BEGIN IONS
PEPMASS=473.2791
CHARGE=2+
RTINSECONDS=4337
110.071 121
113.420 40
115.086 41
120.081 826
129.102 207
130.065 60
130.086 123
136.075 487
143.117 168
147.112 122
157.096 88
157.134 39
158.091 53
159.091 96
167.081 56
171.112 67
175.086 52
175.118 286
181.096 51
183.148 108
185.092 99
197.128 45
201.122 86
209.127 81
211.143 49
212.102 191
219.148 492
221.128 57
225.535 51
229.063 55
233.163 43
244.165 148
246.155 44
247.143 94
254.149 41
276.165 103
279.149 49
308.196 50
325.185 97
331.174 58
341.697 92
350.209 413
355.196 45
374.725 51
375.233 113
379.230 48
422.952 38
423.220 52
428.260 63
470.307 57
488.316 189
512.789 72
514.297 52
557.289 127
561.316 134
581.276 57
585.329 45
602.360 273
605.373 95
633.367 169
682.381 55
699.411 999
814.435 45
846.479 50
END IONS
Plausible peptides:
- VFPNLVTR: 99%
Modified residues: none | Precursor mass error: -0.7 ppm | Share of listed intensity explained: 54% | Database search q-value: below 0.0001 | Neutral mass: 944.544 Da
Explained peaks: {"immonium F": 120.081, "y1-NH3": 158.091, "y1": 175.118, "int. VT": 201.122, "int. PN": 212.102, "a2": 219.148, "b2": 247.143, "y2": 276.165, "int. PNL": 325.185, "y6-NH3²⁺": 341.697, "y6²⁺": 350.209, "y3": 375.233, "y4-H2O": 470.307, "y4": 488.316, "y5-NH3": 585.329, "y5": 602.360, "y6-NH3": 682.381, "y6": 699.411, "y7": 846.479}

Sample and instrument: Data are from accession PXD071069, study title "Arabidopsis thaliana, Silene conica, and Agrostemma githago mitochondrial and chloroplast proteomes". Sample conditions: organism: Arabidopsis thaliana; strain: Col-0; material: purified chloroplasts from rosette leaves; time: about 9 weeks after sowing; medium: potting mix, short day (10 h light); extract: PreOmics iST lysis, S-trap tryptic digest. Digest: trypsin. Measured on Q Exactive HF (HCD).